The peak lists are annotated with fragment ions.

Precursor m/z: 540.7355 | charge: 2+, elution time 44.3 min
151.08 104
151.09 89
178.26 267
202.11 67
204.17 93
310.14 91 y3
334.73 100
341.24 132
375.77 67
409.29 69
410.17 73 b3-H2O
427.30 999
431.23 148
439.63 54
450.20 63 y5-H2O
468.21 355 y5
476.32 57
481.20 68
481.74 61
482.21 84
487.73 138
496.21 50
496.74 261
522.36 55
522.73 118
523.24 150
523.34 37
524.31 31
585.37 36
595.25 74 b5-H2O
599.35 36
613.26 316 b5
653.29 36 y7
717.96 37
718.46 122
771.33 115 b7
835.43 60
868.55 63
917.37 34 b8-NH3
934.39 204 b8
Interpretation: YTYGQGTYGA
Assignment confidence: strong
Close rivals: none found
PTMs: none | Formula: C49H65N11O17 | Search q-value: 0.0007 | Protein match: Probable ATP-dependent RNA helicase DDX17 (DDX17, Q92841) | Position in protein: 633-642 | Taxon: Homo sapiens

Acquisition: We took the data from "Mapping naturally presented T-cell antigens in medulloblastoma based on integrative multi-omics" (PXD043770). The biological material was derived from Homo sapiens. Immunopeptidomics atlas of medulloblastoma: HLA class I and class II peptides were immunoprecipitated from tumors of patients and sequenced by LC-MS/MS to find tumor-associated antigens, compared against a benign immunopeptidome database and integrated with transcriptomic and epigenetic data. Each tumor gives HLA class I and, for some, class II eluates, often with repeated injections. Sample conditions: material: brain tumor tissue; clinical group: medulloblastoma; extract: HLA class I immunoprecipitation (W6/32). Keep in mind that nobody digested this sample with a protease before measuring it. The spectra come from Orbitrap Fusion Lumos, and fragmentation was by CID.